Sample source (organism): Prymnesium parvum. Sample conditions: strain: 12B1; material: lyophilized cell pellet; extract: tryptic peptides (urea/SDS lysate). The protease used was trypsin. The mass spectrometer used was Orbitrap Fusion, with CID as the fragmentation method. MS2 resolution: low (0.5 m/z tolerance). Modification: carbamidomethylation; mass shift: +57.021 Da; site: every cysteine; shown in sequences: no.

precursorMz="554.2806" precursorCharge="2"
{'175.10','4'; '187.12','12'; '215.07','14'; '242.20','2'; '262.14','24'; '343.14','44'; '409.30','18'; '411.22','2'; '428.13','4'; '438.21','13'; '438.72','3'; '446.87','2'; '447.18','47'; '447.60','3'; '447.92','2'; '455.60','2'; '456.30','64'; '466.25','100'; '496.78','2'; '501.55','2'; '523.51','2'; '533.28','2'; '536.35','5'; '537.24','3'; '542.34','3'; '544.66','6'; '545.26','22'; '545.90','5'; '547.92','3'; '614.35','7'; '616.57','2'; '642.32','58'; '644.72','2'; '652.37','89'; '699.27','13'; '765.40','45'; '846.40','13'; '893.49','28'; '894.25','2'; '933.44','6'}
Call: DVQLWGFSR
Reliability: high
Not ruled out: none
Formula: C51H74N14O14
Error: -3.8 ppm
From protein: glutamate--tRNA ligase (AB1Y20_018074, A0AB34JQQ0)
Order not fixed by the main ion series: D1-V2
Explained peaks: 175.10 -> y1; 262.14 -> y2; 409.30 -> y3; 466.25 -> y4; 652.37 -> y5; 765.40 -> y6; 893.49 -> y7; 447.18 -> y7++; 215.07 -> b2; 343.14 -> b3; 456.30 -> b4; 642.32 -> b5; 699.27 -> b6; 846.40 -> b7; 933.44 -> b8; 438.21 -> b4-H2O; 187.12 -> a2; 614.35 -> a5; 545.26 -> p-H2O++